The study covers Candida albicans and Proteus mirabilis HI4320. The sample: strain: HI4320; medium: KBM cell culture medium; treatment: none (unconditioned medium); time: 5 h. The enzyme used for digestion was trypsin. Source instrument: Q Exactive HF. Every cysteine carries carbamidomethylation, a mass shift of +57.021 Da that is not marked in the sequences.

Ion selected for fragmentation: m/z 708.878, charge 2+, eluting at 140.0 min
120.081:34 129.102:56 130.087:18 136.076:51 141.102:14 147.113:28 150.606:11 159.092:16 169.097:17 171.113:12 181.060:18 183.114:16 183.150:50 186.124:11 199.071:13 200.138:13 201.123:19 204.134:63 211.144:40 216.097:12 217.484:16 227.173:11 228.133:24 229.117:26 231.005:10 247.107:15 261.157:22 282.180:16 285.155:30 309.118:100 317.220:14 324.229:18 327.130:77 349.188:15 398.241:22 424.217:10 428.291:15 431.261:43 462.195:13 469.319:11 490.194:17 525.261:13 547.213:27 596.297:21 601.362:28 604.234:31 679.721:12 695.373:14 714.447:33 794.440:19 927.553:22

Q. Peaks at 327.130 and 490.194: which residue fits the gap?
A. The peaks are 163.064 apart, matching tyrosine (Y) with residue mass 163.063.

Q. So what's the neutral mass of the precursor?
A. From (m/z − 1.00728) × 2 we get 1415.741 Da.

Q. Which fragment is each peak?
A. 147.113 y1, 204.134 y2, 317.220 y3, 431.261 y4, 601.362 y6, 714.447 y7, 927.553 y10, 199.071 b2, 327.130 b3, 490.194 b4, 547.213 b5, 604.234 b6, 129.102 y1-H2O, 130.087 y1-NH3, 186.124 y2-H2O, 181.060 b2-H2O, 309.118 b3-H2O, 462.195 a4, 171.113 int. LG, 200.138 int. IN-CO, 216.097 int. SQ, 228.133 int. IN, 285.155 int. GIN, 398.241 int. LGIN, 136.076 immonium Y

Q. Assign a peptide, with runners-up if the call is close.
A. [Gln->pyro-Glu]-QSQYGGVLGINIGK - 0.99
Likely interfering peptide: LDAPLIVVATYGGK (2+), giving 229.117 b2, 261.157 y3, 424.217 y4, 695.373 y7, 794.440 y8